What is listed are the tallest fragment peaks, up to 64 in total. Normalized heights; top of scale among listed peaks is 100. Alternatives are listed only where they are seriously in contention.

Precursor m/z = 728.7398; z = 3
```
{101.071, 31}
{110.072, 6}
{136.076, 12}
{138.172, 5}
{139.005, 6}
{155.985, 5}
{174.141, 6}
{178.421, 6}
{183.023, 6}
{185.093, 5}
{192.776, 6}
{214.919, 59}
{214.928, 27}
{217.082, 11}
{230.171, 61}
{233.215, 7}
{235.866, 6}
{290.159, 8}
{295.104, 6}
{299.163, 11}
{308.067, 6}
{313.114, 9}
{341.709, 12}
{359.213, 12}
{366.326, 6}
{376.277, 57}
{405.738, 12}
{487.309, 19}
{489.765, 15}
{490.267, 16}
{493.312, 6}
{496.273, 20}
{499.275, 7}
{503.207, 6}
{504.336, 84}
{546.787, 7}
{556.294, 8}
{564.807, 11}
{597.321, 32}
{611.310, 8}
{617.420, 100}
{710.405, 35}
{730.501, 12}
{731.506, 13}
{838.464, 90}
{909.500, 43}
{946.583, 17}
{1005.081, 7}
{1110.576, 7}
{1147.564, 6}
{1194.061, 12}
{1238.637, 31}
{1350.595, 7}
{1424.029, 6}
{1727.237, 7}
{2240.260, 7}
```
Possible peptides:
1. [TMT6plex]-EHTLQASNQSEIIQK[TMT6plex]: 99%
Calculated mass: 2183.1952 Da
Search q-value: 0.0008
From protein: Nucleosome-remodeling factor subunit BPTF (BPTF, Q12830)
Organism: Homo sapiens
Order not fixed by the main ion series: S7-N8, S10-E11
Labelled peaks:
- Q immonium, 101.07
- H immonium, 110.07
- internal SE, 217.08
- whole tag, 230.17
- b3-H2O^2, 290.16
- b3^2, 299.16
- b1, 359.21
- y1, 376.28
- y2-NH3, 487.31
- b7-H2O^2, 489.77
- b7-H2O^2 isotope, 490.27
- b2, 496.27
- y2, 504.34
- b8-H2O^2, 546.79
- b3, 597.32
- b9-NH3^2, 611.31
- y3, 617.42
- b4, 710.41
- y4, 730.50
- b5, 838.46
- b6, 909.50
- y6, 946.58
- b8, 1110.58
- b9, 1238.64

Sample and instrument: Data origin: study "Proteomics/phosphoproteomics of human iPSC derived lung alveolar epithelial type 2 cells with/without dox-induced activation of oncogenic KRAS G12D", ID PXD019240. The biological material was derived from Homo sapiens. Conditions of this sample: strain: iPSC line with NKX2-1 GFP and SFTPC tdTomato reporters; material: iPSC-derived alveolar epithelial type 2 cells; genotype: doxycycline-inducible KRAS G12D in AAVS1; extract: whole proteome; tmt mix: doxycycline vs vehicle. Protease for the digest: trypsin. Recorded on Q Exactive HF-X. The peak lists were processed by MaxQuant, which moves fragments of known charge to their 1+ m/z.